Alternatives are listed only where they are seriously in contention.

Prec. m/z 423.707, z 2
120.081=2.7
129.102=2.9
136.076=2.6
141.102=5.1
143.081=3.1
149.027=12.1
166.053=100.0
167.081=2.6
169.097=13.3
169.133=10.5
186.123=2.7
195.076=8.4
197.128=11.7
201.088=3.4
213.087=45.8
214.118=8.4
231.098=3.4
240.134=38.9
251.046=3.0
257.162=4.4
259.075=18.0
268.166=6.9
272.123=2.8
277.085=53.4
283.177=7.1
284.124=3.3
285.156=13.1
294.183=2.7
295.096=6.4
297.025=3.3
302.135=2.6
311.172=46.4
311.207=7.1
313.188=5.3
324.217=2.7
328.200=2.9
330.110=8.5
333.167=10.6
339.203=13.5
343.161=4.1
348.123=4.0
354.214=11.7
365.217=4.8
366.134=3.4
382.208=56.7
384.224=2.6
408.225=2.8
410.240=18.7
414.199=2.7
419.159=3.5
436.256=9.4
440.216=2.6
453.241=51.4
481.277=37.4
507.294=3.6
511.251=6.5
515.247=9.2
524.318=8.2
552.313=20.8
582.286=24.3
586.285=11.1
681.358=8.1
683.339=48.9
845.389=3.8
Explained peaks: 166.053 -> y1, 295.096 -> y2, 366.134 -> y3, 197.128 -> b2, 268.166 -> b3, 339.203 -> b4, 410.240 -> b5, 481.277 -> b6, 552.313 -> b7, 681.358 -> b8, 231.098 -> y2-64, 277.085 -> y2-18, 302.135 -> y3-64, 348.123 -> y3-18, 419.159 -> y4-18, 515.247 -> y6-64, 586.285 -> y7-64, 683.339 -> y8-64, 169.133 -> a2, 311.207 -> a4, 524.318 -> a7, 214.118 -> internal AAA, 240.134 -> internal PAA, 272.123 -> internal AAE, 285.156 -> internal AAAA, 311.172 -> internal PAAA, 343.161 -> internal AAAE, 382.208 -> internal PAAAA
Likeliest peptide: VPAAAAAEM[Oxidation] [99%]
Molecular formula: C35H59N9O13S
Theoretical neutral mass: 845.3953 Da
Share of listed intensity explained: 65%
Bonds covered: 7 of 8
Protein match: Sec1 family domain-containing protein 2 (SCFD2, Q8WU76)
Protein positions: 118-126
Organism: Homo sapiens
Precursor neutral mass: 845.399 Da

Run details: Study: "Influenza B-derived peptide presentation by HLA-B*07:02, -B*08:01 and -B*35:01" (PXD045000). Sample species: Homo sapiens. Experimental condition: strain: C1R.B*35:01; material: B-lymphoblastoid cells; genotype: transfected with HLA-B*35:01; treatment: uninfected; extract: HLA class I peptides immunopurified with W6/32 antibody; fraction: pool 9. Data were acquired on peptides that had not been treated with a protease. Spectra from Q Exactive.